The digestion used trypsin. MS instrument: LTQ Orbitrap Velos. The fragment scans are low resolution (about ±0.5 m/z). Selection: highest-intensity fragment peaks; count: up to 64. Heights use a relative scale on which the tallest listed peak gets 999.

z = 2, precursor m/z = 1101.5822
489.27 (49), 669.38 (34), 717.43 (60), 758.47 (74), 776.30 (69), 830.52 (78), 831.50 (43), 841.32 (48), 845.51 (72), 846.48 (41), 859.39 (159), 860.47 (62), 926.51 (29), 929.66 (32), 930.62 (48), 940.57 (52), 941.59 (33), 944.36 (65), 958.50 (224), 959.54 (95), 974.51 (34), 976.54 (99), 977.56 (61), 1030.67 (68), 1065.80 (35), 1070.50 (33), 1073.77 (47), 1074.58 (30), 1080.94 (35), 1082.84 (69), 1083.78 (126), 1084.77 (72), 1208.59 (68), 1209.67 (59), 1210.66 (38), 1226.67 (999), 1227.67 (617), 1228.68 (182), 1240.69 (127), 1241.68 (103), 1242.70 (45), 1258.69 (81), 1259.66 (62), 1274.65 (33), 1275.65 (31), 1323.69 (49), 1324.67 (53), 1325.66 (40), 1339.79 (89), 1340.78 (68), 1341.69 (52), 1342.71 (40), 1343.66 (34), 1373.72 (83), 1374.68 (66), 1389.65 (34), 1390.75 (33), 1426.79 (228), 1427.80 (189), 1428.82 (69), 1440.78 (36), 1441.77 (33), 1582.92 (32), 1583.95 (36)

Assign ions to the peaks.
489.27	y4
717.43	y6
830.52	y7
929.66	y8
1030.67	y9
1226.67	y11
1339.79	y12
1426.79	y13
1582.92	y15
776.30	b7
976.54	b9
758.47	b7-H2O
845.51	b8-H2O
958.50	b9-H2O
831.50	y7 isotope
846.48	b8-H2O isotope
959.54	b9-H2O isotope
977.56	b9 isotope
1227.67	y11 isotope
1340.78	y12 isotope
1427.80	y13 isotope
1583.95	y15 isotope

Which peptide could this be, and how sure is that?
IFTEEGVSIPVTVIEVEANR (confidence 0.99)

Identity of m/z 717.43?
m/z 717.43: y6, the last 6 residues (EVEANR), charge 1+.

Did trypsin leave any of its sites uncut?
The peptide contains none.